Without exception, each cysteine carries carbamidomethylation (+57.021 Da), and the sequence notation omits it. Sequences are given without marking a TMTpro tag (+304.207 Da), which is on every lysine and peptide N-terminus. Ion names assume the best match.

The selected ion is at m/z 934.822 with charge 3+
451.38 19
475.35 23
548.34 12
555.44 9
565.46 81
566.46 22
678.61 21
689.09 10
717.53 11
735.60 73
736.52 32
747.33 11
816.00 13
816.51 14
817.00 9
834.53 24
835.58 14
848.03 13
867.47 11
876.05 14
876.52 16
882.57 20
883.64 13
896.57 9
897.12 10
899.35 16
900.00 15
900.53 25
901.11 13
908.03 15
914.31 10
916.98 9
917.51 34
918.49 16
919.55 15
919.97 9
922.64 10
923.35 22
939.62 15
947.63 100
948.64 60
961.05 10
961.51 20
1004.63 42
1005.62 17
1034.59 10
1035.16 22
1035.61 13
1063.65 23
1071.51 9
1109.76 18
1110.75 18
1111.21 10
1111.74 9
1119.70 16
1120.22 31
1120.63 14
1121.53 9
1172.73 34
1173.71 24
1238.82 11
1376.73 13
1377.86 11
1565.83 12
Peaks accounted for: y1 +K 451.38, y2 +N 565.46, y3 +I 678.61, y4 +G 735.60, y5 +F 882.57, y6 +G 939.62, y8 +GI 1109.76, y8²⁺ 555.44, y9 +E 1238.82, y13²⁺ 816.00, y15²⁺ +PA 900.00, b2 +GI 475.35, b6 834.53, b7 +I 947.63, b8 +G 1004.63, b10 +PA 1172.73, b12 +GM[Oxidation] 1376.73, b12²⁺ 689.09, b16²⁺ 876.05, b18²⁺ +IG 961.05, b19²⁺ +F 1034.59, b21²⁺ +GI 1119.70, y6-NH3 922.64, b13²⁺ or y4-H2O 717.53, y2 isotope 566.46, y4 isotope 736.52, b6 isotope 835.58, y5 isotope 883.64, b7 isotope 948.64, b8 isotope 1005.62, b10 isotope 1173.71, b12 isotope 1377.86
Candidates:
1. GIGMGNIGPAGM[Oxidation]GMEGIGFGINK (prob. 90%)
2. GIGMGNIGPAGMGM[Oxidation]EGIGFGINK (prob. 5%)
Modified residues: oxidation on M12
Molecular formula: C109[13C]14H202N28[15N]4O35S3
Calculated monoisotopic mass: 2801.4524 Da
Explained intensity: 63%
Bond coverage: 15 of 22
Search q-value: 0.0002
Taxon: Homo sapiens
Residues the ladder does not order: G1-I2, G3-N6, P9-A10, G11-M12, G13-M14

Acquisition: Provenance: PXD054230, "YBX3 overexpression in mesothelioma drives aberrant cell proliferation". Species: Homo sapiens. The sample: material: cultured cells; extract: OOPS interface (RNA-bound proteins); mixed conditions: mesothelioma patient-derived cell lines 7T, 8T, 13T and healthy primary control cells. Proteolysis: trypsin. Fragmentation: CID; instrument: Orbitrap Fusion Lumos. Fragment masses are of low resolution, good to about 0.5 m/z.